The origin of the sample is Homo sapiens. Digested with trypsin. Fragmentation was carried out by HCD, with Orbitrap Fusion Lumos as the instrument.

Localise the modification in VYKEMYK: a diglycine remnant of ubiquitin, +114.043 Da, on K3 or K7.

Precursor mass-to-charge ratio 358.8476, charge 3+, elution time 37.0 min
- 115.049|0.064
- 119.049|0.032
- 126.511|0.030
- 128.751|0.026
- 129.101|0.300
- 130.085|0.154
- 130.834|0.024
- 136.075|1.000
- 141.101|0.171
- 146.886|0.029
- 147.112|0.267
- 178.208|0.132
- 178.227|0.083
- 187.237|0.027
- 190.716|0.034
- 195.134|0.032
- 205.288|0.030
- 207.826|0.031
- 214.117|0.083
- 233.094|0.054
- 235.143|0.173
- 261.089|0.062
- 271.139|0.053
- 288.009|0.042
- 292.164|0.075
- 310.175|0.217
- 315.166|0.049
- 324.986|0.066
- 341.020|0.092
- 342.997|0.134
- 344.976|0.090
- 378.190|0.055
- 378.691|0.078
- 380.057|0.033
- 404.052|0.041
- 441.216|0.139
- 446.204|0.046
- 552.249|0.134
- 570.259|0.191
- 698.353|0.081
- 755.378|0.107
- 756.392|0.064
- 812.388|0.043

The observation of y1 at 147.112, y2 at 310.175 and y4 at 570.259 is consistent with K3 and inconsistent with K7. VYK(+114.04)EMYK, modified at K3.

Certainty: secure
Marked peaks: 147.112 (y1), 310.175 (y2), 441.216 (y3), 570.259 (y4), 812.388 (y5), 129.101 (y1-H2O), 130.085 (y1-NH3), 292.164 (y2-H2O), 552.249 (y4-H2O), 235.143 (a2), 233.094 (int(EM-CO)), 261.089 (int(EM)), 136.075 (imm Y)